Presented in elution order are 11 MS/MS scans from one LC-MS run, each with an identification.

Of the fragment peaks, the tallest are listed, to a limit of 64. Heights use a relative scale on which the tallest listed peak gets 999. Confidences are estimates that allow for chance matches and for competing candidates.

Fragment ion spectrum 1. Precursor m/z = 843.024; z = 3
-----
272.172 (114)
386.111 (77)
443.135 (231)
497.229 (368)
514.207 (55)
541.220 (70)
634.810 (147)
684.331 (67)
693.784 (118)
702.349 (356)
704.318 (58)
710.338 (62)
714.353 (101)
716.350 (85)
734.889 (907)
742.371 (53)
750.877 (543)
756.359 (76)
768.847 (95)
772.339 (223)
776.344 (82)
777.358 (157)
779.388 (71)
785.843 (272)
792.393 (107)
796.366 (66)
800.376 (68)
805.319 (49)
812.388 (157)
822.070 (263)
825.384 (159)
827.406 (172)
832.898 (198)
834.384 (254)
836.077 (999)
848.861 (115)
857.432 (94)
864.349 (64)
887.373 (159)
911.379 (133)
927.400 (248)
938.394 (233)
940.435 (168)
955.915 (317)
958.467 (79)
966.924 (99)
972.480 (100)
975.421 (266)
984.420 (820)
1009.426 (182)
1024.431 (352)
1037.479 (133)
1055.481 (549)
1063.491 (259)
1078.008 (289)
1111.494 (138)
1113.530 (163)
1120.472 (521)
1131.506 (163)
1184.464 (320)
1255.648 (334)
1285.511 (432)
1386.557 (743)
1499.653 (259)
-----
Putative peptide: QC(cam)NGVGGPADALTTC(cam)HDC(cam)DGHGVK picked at isotope +1 (0.90)
Chemical formula: C99H156N34O38S3
Taxon: Toxoplasma gondii
Peak labels: 772.339 y7 | 887.373 y8 | 1024.431 y9 | 1184.464 y10 | 1285.511 y11 | 1386.557 y12 | 693.784 y12++ | 1499.653 y13 | 785.843 y14++ | 927.400 y17++ | 955.915 y18++ | 984.420 y19++ | 975.421 y19-H2O++ | 386.111 b3-NH3 | 443.135 b4-NH3 | 541.220 b5-H2O | 1009.426 b11-H2O

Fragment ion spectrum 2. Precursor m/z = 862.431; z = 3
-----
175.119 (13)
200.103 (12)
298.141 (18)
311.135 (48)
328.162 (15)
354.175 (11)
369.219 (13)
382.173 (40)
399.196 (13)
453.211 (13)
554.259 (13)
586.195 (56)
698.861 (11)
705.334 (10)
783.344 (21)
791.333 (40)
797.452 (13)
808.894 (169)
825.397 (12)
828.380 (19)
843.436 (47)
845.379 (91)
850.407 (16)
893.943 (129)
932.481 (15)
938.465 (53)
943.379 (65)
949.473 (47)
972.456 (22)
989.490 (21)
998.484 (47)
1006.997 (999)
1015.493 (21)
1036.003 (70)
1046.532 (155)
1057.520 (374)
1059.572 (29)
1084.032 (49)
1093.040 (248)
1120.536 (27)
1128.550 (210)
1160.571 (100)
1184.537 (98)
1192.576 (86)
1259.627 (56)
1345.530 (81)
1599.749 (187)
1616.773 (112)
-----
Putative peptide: QAQAATPEAVPLQSMAEAGGTENRR picked at isotope +2 (0.90)
Chemical formula: C105H175N35O39S
Taxon: Toxoplasma gondii
Peak labels: 175.119 y1 | 1616.773 y15 | 808.894 y15++ | 893.943 y17++ | 1006.997 y19++ | 1057.520 y20++ | 1093.040 y21++ | 1128.550 y22++ | 1192.576 y23++ | 200.103 b2 | 328.162 b3 | 399.196 b4 | 972.456 y9-NH3 | 1599.749 y15-NH3 | 998.484 y19-NH3++ | 1084.032 y21-H2O++ | 311.135 b3-NH3 | 382.173 b4-NH3 | 453.211 b5-NH3 | 554.259 b6-NH3 | 850.407 b9-H2O | 949.473 b10-H2O | 1046.532 b11-H2O | 298.141 int PEA

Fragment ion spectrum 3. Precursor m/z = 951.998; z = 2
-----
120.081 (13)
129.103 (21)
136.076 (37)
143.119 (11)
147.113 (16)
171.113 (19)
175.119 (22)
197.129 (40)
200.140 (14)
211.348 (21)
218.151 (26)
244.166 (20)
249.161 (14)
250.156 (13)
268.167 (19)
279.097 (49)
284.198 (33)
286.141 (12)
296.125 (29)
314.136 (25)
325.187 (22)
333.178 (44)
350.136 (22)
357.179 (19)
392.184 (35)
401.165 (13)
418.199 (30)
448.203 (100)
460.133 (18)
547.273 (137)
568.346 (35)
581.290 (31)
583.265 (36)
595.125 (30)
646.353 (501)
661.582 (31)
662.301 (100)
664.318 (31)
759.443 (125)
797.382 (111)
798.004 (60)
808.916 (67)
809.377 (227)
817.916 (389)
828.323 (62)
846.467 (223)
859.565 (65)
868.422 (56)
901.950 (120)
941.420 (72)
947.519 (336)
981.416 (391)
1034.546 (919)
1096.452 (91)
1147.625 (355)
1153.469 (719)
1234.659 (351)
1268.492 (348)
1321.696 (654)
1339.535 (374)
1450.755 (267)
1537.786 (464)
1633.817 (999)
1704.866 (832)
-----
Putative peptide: VPAPSESSLSTSLPSSLSR picked at isotope +1 (0.99)
Chemical formula: C80H136N22O31
Taxon: Toxoplasma gondii
Peak labels: 175.119 y1 | 646.353 y6 | 759.443 y7 | 846.467 y8 | 947.519 y9 | 1034.546 y10 | 1147.625 y11 | 1234.659 y12 | 1321.696 y13 | 1450.755 y14 | 1537.786 y15 | 817.916 y16++ | 901.950 y18++ | 197.129 b2 | 268.167 b3 | 581.290 b6 | 808.916 y16-H2O++ | 250.156 b3-H2O | 296.125 int PSE-H2O | 314.136 int PSE | 401.165 int PSES

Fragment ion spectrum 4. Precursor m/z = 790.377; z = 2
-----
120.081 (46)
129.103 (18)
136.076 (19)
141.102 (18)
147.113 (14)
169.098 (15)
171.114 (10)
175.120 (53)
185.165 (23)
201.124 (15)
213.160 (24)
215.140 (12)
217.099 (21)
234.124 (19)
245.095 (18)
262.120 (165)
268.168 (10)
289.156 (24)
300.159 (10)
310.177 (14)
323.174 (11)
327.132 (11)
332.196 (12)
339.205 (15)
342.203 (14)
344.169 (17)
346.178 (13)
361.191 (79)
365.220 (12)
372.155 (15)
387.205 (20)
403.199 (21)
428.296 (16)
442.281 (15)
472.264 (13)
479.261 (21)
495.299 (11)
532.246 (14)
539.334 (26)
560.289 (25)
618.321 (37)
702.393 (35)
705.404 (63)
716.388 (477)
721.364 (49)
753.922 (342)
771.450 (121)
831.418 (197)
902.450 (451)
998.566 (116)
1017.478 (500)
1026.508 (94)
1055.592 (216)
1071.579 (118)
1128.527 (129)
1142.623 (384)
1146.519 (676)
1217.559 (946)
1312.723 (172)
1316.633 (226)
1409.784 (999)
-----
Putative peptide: FNVAEDADGNALWR picked at isotope +2 (0.99)
Chemical formula: C69H100N20O23
Taxon: Toxoplasma gondii
Peak labels: 175.120 y1 | 716.388 y6 | 831.418 y7 | 902.450 y8 | 1017.478 y9 | 1146.519 y10 | 1316.633 y12 | 262.120 b2 | 361.191 b3 | 1217.559 b12 | 344.169 y2-NH3 | 1128.527 y10-H2O | 245.095 b2-NH3 | 234.124 a2 | 171.114 int VA | 300.159 int VAE | 120.081 imm F

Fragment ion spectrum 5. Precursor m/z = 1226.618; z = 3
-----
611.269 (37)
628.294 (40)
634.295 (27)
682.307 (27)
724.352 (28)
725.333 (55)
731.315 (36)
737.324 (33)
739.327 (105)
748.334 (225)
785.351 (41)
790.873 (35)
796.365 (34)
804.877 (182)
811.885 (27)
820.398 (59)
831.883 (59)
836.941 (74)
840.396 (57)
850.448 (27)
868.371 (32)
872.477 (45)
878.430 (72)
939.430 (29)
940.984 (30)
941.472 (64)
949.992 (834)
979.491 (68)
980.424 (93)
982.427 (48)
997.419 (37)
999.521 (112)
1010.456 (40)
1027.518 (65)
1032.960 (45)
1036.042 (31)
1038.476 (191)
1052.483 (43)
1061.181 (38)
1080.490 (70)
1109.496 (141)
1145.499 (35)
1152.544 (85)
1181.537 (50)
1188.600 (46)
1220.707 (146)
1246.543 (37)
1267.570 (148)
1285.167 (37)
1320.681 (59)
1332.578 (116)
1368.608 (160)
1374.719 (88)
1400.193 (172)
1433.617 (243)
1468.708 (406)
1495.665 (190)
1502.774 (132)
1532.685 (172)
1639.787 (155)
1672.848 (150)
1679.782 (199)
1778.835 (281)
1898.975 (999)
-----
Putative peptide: DNLGVELHC(cam)AGTNNIAVPEGLQSVC(cam)RPNATSAALK picked at isotope +1 (0.90)
Chemical formula: C153H254N48O53S2
Peak labels: 872.477 y9 | 1188.600 y11 | 1374.719 y13 | 1502.774 y14 | 836.941 y16++ | 1898.975 y18 | 949.992 y18++ | 999.521 y19++ | 1400.193 y27++ | 1468.708 y28++ | 628.294 b6 | 878.430 b8 | 1038.476 b9 | 1109.496 b10 | 1267.570 b12 | 634.295 b12++ | 1495.665 b14 | 748.334 b14++ | 804.877 b15++ | 1679.782 b16 | 840.396 b16++ | 1778.835 b17 | 940.984 y18-H2O++ | 941.472 y18-NH3++ | 611.269 b6-NH3 | 724.352 b7-NH3 | 682.307 b13-H2O++ | 739.327 b14-H2O++ | 796.365 b15-NH3++ | 831.883 b16-NH3++

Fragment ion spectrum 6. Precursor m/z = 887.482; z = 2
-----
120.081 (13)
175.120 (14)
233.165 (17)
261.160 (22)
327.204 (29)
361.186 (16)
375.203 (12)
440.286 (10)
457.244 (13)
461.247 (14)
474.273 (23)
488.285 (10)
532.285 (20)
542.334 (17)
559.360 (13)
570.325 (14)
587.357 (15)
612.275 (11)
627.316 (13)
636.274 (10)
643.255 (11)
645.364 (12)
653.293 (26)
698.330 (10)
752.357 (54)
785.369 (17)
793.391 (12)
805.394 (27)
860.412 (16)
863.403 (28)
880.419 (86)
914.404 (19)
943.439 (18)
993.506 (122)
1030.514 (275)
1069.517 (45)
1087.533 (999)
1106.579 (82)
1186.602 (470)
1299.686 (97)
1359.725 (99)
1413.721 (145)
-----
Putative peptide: FLVNLVGPQC(cam)LAAQSR picked at isotope +1 (0.99)
Chemical formula: C78H129N23O22S
Taxon: Toxoplasma gondii
Peak labels: 175.120 y1 | 461.247 y4 | 532.285 y5 | 645.364 y6 | 805.394 y7 | 1030.514 y9 | 1087.533 y10 | 1186.602 y11 | 1299.686 y12 | 1413.721 y13 | 261.160 b2 | 474.273 b4 | 587.357 b5 | 1069.517 y10-H2O | 457.244 b4-NH3 | 570.325 b5-NH3 | 233.165 a2 | 559.360 a5 | 327.204 int LVN | 440.286 int LVNL | 120.081 imm F

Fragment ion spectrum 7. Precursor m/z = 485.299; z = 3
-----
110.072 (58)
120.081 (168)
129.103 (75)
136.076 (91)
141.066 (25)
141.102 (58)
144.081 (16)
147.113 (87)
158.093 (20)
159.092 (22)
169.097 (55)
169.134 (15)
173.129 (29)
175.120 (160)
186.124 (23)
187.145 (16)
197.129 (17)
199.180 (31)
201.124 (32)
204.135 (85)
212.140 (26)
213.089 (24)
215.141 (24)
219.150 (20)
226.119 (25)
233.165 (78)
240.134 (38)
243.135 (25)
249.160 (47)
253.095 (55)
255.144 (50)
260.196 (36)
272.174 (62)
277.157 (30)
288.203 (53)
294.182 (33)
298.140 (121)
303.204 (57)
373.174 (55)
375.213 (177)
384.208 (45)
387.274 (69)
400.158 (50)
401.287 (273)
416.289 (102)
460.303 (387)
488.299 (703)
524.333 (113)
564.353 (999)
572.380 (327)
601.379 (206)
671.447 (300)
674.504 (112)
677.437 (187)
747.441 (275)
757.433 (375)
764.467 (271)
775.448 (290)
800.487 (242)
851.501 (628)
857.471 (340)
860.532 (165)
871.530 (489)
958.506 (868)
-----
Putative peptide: RAFILSSLYIIR picked at isotope +2 (0.99)
Chemical formula: C69H114N18O16
Taxon: Toxoplasma gondii
Peak labels: 175.120 y1 | 288.203 y2 | 401.287 y3 | 564.353 y4 | 677.437 y5 | 764.467 y6 | 851.501 y7 | 375.213 b3 | 488.299 b4 | 601.379 b5 | 775.448 b7 | 158.093 y1-NH3 | 747.441 y6-NH3 | 757.433 b7-H2O | 460.303 a4 | 173.129 int LS-CO | 201.124 int LS | 249.160 int LY-CO | 277.157 int LY | 120.081 imm F | 136.076 imm Y

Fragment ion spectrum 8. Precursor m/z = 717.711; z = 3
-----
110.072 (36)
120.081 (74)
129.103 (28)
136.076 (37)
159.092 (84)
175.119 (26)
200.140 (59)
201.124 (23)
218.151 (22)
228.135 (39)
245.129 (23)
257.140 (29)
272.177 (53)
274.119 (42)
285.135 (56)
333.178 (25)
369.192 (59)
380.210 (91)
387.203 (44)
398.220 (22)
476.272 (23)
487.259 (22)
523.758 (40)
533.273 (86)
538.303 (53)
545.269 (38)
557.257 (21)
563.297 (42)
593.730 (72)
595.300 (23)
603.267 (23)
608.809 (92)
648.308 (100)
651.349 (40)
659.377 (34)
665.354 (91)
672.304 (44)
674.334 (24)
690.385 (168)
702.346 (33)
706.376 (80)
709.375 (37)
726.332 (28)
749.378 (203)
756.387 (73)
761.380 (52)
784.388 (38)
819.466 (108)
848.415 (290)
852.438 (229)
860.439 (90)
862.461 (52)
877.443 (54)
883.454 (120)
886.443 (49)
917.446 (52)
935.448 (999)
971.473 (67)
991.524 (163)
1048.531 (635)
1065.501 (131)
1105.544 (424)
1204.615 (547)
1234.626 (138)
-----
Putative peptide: HFIPEVEHGLGLMPFIEGK picked at isotope +1 (0.99)
Chemical formula: C101H152N24O26S
Taxon: Toxoplasma gondii
Peak labels: 333.178 y3 | 690.385 y6 | 991.524 y9 | 285.135 b2 | 398.220 b3 | 523.758 b9++ | 608.809 b11++ | 665.354 b12++ | 129.103 y1-H2O | 380.210 b3-H2O | 971.473 b8-H2O | 257.140 a2 | 110.072 imm H | 120.081 imm F

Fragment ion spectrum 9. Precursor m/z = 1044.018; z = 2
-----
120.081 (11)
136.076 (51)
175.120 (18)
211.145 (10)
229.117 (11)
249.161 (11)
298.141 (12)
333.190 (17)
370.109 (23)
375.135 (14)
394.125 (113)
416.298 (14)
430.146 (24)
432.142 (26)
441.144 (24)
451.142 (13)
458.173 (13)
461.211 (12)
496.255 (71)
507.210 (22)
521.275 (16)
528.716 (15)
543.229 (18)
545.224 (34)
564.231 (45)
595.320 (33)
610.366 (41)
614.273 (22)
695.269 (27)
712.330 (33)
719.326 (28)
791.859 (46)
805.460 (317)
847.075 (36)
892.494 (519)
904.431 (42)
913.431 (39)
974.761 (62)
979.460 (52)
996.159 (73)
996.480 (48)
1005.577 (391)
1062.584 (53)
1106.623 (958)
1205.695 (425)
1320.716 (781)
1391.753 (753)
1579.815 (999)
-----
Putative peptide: DDYIGMADVTLSPIVYGTR picked at isotope +1 (0.99)
Chemical formula: C92H144N22O31S
Peak labels: 175.120 y1 | 333.190 y3 | 496.255 y4 | 595.320 y5 | 805.460 y7 | 892.494 y8 | 1005.577 y9 | 1106.623 y10 | 1205.695 y11 | 1320.716 y12 | 1391.753 y13 | 1579.815 y15 | 394.125 b3 | 507.210 b4 | 564.231 b5 | 695.269 b6 | 211.145 int PI | 375.135 int GMAD | 136.076 imm Y

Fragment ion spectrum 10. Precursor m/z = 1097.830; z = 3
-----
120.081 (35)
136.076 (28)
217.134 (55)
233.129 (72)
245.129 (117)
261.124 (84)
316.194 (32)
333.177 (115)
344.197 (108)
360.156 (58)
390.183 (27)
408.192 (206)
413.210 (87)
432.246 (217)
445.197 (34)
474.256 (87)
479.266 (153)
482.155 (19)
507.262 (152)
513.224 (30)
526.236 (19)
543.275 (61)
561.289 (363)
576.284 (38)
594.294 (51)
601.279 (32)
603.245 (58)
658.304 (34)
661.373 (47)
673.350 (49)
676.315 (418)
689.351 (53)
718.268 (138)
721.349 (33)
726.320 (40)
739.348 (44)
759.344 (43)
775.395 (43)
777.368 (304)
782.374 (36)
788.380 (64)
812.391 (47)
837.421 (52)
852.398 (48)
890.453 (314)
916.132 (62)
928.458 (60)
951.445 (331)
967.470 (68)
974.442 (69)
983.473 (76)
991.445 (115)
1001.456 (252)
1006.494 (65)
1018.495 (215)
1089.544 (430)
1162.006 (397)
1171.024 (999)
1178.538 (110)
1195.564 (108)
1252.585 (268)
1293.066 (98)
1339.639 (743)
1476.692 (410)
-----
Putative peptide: YPFVSIEDPFDQDDFHSYAQLTN(deam)EVGEK (0.99)
Chemical formula: C149H207N33O52
Taxon: Toxoplasma gondii
Peak labels: 333.177 y3 | 432.246 y4 | 561.289 y5 | 676.315 y6 | 777.368 y7 | 890.453 y8 | 1018.495 y9 | 1089.544 y10 | 1339.639 y12 | 1476.692 y13 | 812.391 y14++ | 991.445 y17++ | 1171.024 y20++ | 1293.066 y22++ | 261.124 b2 | 408.192 b3 | 507.262 b4 | 594.294 b5 | 951.445 b8 | 1195.564 b10 | 543.275 y5-H2O | 658.304 y6-H2O | 759.344 y7-H2O | 1162.006 y20-H2O++ | 390.183 b3-H2O | 576.284 b5-H2O | 233.129 a2 | 479.266 a4 | 217.134 int PF-CO | 245.129 int PF | 344.197 int PFV | 360.156 int DPF | 445.197 int SIED | 603.245 int PFDQD | 718.268 int PFDQDD | 120.081 imm F | 136.076 imm Y

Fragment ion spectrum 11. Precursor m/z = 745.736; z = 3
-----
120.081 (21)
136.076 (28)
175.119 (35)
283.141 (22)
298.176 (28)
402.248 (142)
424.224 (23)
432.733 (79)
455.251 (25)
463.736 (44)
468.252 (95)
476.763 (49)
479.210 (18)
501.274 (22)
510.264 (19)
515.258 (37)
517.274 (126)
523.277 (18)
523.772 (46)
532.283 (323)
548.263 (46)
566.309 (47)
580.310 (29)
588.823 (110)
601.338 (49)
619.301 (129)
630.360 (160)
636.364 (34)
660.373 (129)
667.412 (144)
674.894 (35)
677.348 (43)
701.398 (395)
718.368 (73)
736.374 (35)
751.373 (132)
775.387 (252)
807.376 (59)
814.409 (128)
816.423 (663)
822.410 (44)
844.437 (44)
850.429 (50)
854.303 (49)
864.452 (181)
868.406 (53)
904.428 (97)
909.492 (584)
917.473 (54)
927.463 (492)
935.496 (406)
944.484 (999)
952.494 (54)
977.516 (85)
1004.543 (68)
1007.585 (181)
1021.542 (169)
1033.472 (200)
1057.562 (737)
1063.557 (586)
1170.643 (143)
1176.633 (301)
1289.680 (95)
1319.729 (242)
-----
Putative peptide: KLHDQELAQLLQDALDINR picked at isotope +2 (0.99)
Chemical formula: C96H161N29O32
Taxon: Toxoplasma gondii
Peak labels: 175.119 y1 | 402.248 y3 | 517.274 y4 | 630.360 y5 | 701.398 y6 | 816.423 y7 | 944.484 y8 | 1057.562 y9 | 1170.643 y10 | 751.373 b6 | 864.452 b7 | 432.733 b7++ | 935.496 b8 | 468.252 b8++ | 1063.557 b9 | 532.283 b9++ | 1176.633 b10 | 588.823 b10++ | 927.463 y8-NH3 | 463.736 y8-H2O++ | 424.224 b7-NH3++ | 917.473 b8-H2O | 523.277 b9-H2O++ | 523.772 b9-NH3++ | 580.310 b10-NH3++ | 636.364 b11-H2O++ | 1021.542 b18-NH3++

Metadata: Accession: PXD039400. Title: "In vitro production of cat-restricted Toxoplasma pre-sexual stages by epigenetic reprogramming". Species listed for the study: Homo sapiens and Toxoplasma gondii RH. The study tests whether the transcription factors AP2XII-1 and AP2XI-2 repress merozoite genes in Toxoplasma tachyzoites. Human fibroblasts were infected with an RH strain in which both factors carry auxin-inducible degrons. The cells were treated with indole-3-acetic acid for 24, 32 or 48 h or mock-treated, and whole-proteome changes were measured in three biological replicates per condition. Sample details: strain: RH AP2XII-1 mAID / AP2XI-2 mAID; material: infected human foreskin fibroblast cells; genotype: AP2XII-1 and AP2XI-2 conditional double knockdown (auxin-inducible degron); treatment: indole-3-acetic acid (AP2 depletion); time: 48 h; medium: DMEM with 10% fetal bovine serum. Cleavage enzyme: trypsin. Spectra were acquired on Q Exactive HF.